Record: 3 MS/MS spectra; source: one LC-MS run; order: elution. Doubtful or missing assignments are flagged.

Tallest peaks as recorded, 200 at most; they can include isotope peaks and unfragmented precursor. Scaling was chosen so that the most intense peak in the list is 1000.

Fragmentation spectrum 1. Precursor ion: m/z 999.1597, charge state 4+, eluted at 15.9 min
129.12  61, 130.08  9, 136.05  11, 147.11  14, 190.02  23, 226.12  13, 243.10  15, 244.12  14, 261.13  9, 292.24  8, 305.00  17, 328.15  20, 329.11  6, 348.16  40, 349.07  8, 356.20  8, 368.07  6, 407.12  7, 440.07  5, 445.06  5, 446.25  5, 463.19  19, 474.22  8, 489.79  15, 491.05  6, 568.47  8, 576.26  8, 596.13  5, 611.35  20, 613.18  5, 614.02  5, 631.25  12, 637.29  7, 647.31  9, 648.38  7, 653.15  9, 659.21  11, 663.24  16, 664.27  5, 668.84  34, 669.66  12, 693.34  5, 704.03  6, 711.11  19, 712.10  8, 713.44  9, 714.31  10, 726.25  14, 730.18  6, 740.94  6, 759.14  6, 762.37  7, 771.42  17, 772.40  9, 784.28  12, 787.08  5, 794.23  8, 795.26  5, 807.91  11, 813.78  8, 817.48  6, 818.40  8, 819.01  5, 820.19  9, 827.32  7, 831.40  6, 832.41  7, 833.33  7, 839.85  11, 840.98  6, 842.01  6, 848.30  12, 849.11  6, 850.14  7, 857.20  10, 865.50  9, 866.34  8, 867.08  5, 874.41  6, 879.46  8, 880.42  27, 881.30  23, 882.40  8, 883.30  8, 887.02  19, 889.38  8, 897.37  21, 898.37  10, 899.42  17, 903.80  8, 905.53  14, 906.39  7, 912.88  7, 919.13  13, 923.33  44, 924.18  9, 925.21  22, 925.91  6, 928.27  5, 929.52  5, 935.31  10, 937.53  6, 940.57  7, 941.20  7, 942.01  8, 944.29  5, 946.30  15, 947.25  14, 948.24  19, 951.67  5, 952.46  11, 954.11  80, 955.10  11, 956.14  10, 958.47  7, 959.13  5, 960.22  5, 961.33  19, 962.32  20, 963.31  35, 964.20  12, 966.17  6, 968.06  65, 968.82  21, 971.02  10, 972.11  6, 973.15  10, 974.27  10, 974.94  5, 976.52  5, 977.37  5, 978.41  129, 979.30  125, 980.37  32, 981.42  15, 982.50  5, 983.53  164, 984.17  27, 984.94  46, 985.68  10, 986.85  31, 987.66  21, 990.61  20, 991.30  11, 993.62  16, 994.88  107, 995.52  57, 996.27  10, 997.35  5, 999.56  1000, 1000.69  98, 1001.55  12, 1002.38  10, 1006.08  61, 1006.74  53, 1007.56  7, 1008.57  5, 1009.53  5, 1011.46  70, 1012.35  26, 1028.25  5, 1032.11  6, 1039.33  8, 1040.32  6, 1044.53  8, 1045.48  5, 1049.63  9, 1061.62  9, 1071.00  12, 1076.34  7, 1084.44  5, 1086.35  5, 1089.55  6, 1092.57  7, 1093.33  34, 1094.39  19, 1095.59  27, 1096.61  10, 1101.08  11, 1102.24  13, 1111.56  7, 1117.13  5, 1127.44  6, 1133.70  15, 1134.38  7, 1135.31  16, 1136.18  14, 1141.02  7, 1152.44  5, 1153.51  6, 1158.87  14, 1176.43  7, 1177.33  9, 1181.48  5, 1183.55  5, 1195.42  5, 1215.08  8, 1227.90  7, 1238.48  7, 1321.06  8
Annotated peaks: no assignments
Peptide call: none found

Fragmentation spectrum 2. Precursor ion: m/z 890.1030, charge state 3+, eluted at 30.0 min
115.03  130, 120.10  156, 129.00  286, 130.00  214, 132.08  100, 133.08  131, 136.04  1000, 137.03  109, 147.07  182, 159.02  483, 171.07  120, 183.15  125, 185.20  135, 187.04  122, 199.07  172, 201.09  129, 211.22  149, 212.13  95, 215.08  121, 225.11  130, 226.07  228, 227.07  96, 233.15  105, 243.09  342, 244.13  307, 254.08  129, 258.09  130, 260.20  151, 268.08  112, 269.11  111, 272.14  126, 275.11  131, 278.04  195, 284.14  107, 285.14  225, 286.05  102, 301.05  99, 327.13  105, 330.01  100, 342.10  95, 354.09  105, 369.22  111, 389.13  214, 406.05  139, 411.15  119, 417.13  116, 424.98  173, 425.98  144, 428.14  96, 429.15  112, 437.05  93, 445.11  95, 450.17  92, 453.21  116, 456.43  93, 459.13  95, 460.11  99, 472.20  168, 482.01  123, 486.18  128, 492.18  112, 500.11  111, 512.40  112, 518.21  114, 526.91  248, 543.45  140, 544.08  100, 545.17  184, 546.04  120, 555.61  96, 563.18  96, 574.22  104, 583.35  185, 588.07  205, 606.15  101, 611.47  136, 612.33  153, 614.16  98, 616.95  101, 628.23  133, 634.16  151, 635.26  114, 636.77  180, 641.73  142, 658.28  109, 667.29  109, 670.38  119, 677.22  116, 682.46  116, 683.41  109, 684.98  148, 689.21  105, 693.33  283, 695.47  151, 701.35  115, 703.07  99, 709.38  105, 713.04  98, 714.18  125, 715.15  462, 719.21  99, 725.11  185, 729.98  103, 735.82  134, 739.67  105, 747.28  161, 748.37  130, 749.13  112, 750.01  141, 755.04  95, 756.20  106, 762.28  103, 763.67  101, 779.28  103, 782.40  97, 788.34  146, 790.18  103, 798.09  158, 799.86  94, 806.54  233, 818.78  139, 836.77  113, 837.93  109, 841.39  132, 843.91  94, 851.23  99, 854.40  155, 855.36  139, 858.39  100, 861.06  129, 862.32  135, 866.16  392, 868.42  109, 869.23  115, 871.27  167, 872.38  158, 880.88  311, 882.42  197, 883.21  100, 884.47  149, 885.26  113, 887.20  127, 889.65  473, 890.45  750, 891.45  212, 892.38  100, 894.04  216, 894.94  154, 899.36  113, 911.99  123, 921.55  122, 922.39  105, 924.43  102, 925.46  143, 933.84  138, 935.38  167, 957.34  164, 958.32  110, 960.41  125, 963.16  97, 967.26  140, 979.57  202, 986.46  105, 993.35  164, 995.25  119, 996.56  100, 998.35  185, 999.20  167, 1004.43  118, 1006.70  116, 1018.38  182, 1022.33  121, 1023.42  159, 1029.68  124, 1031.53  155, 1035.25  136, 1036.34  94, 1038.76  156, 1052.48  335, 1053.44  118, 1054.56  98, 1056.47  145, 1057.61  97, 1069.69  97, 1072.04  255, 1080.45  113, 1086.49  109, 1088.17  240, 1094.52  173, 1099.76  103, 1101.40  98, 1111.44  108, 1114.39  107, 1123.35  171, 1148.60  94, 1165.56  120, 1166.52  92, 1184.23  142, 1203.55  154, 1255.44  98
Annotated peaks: no assignments
Peptide call: not identified

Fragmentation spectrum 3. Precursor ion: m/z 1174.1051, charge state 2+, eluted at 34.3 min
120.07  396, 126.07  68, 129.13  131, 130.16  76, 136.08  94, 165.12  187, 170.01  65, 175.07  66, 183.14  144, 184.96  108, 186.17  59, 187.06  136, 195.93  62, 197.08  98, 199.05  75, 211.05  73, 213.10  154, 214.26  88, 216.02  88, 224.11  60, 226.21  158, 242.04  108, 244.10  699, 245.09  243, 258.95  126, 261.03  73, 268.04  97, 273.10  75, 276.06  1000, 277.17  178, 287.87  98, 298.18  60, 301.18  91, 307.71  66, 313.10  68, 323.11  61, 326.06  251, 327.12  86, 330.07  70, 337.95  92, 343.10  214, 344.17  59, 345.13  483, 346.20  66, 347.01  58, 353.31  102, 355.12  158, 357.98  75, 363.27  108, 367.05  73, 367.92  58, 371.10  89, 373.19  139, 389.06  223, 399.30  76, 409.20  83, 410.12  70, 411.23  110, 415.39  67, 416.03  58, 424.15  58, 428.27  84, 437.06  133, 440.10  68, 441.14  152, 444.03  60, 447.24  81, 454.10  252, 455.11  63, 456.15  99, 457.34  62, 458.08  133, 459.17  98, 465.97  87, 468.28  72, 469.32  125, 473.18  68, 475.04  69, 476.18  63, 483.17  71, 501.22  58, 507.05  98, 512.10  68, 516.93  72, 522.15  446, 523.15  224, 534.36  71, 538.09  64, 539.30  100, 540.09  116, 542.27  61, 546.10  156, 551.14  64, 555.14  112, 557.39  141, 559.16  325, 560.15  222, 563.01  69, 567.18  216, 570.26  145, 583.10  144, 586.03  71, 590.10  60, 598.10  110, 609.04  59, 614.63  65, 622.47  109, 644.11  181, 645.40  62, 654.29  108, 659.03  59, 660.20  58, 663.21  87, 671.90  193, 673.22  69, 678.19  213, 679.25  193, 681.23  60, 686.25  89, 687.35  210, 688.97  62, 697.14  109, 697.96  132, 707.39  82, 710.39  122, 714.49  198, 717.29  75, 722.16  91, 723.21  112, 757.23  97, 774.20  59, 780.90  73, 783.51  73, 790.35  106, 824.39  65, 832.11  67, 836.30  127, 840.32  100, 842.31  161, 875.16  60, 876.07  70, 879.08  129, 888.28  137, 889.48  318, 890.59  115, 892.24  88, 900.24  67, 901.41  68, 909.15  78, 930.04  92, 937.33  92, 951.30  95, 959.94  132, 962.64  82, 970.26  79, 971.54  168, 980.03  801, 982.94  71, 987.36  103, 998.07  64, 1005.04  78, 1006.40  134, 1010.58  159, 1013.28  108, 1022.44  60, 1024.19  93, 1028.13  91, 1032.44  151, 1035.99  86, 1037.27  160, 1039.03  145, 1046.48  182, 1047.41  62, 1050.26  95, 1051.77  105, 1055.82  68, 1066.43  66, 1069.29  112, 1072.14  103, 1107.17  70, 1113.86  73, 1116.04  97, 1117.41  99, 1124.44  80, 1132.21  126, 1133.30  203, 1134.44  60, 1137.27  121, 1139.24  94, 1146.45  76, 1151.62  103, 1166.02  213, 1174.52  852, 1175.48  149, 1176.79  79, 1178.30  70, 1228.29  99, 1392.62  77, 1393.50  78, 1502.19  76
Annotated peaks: y1-H2O = 129.13; imm. Y = 136.08; y2 = 244.10; b2-NH3 = 258.95; b2 = 276.06; y3 = 345.13; b3-H2O = 371.10; b3 = 389.06; y4 or a4 = 458.08; b4-H2O = 468.28; b4-NH3 = 469.32; y5-NH3 = 542.27; y5 = 559.16; b5-H2O = 583.10; a6 = 686.25; b6-NH3 or y11++ = 697.14; b6 = 714.49; y6 = 722.16; b7-H2O = 824.39; y7 = 836.30; b7 = 842.31; b8-H2O = 937.33; y16++ = 980.03; y8 = 1022.44; b9-NH3 = 1066.43; y11 = 1392.62; y11 isotope = 1393.50
Peptide call: FQLPDLQLQNQWNYTLTPK
Estimated confidence: 0.99
PTMs: none
Chemical formula: C109H163N27O31
Bond coverage: 11 of 18
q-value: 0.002
Residues whose order the peaks leave open: F1-Q2, P4-L6, Q9-Q11, T15-L16, P18-K19

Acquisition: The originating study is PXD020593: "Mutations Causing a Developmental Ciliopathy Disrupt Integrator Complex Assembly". Species in the dataset: Drosophila melanogaster and Homo sapiens. The study identifies INTS13 germline variants in families with an oral-facial-digital ciliopathy and tests how they affect Integrator complex assembly. These runs are affinity pull-downs from nuclear extracts of S2 cells expressing tagged wild-type INTS13, the two patient-derived INTS13 variants, or INTS15, compared with control pull-downs, to identify co-purifying Integrator subunits. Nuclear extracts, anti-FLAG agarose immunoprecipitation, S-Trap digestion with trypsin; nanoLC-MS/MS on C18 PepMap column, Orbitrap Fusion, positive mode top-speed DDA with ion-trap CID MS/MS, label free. The peptides result from digestion with trypsin. Tandem mass spectra were obtained on Orbitrap Fusion. Fragments were measured at unit resolution, so match them within 0.5 m/z.